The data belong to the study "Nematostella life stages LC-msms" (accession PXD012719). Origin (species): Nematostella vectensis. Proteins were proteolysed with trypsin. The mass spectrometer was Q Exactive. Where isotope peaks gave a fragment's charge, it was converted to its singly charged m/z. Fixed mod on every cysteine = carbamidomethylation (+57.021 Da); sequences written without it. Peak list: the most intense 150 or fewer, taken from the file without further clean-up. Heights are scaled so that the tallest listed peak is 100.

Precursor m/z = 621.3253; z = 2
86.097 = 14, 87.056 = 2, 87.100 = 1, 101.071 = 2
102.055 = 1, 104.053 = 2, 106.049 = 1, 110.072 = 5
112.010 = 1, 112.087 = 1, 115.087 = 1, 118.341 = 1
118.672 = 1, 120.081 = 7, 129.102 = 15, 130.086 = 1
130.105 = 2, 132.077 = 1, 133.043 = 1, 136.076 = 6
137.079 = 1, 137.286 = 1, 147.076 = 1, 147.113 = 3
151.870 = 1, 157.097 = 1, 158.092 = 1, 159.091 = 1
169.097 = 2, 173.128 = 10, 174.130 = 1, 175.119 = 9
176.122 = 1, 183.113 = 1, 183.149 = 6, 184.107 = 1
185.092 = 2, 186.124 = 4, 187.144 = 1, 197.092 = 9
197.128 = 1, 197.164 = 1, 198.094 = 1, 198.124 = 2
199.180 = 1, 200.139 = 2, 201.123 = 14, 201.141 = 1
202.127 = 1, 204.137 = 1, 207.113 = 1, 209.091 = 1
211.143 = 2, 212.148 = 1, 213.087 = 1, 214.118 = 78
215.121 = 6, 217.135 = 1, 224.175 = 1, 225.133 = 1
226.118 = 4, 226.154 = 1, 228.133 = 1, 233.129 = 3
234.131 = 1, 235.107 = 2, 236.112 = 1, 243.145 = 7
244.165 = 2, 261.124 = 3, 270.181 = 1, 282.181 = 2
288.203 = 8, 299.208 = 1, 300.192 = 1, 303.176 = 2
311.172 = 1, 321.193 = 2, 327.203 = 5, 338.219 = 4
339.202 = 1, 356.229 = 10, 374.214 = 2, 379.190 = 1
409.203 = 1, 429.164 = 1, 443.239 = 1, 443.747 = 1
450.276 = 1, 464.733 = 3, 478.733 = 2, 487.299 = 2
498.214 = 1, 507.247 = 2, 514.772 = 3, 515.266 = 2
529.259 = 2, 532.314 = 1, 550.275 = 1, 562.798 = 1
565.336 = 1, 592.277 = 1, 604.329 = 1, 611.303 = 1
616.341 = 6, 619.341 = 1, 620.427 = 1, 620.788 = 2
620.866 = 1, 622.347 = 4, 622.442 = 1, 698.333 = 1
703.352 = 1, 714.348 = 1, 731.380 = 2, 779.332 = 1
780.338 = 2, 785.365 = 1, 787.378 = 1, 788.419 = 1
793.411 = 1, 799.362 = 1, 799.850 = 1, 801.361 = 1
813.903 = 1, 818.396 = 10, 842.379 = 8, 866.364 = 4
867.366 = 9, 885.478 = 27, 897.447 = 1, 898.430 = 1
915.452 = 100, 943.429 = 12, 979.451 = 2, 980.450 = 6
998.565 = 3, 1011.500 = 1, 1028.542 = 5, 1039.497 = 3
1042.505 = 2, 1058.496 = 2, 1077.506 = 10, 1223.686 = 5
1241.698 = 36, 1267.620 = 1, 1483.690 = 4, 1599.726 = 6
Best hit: VNIPSDELAQR
Conf.: 0.99
Chemical formula: C52H88N16O19
Calculated mass: 1240.6412 Da
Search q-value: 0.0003
Source protein: Uncharacterized protein (NEMVEDRAFT_v1g238827, A7RJX0)
Location: 144-154
Species: Nematostella vectensis
Marked peaks: 175.119: y1, 303.176: y2, 374.214: y3, 487.299: y4, 616.341: y5, 818.396: y7, 915.452: y8, 1028.542: y9, 514.772: y9^2, 214.118: b2, 327.203: b3, 158.092: y1-NH3, 714.348: y6-NH3, 897.447: y8-H2O, 898.430: y8-NH3, 197.092: b2-NH3, 186.124: a2, 299.208: a3, 157.097: internal PS-CO, 183.149: internal IP-CO, 185.092: internal PS, 200.139: internal NI-CO, 211.143: internal IP, 228.133: internal NI, 429.164: internal PSDE, 86.097: imm. L/I, 87.056: imm. N, 101.071: imm. Q, 102.055: imm. E, 112.087: imm. R-NH3, 87.100: imm. L/I M+1, 176.122: y1 M+1, 198.094: b2-NH3 M+1, 201.141: internal NI-CO M+1, 212.148: internal IP M+1, 215.121: b2 M+1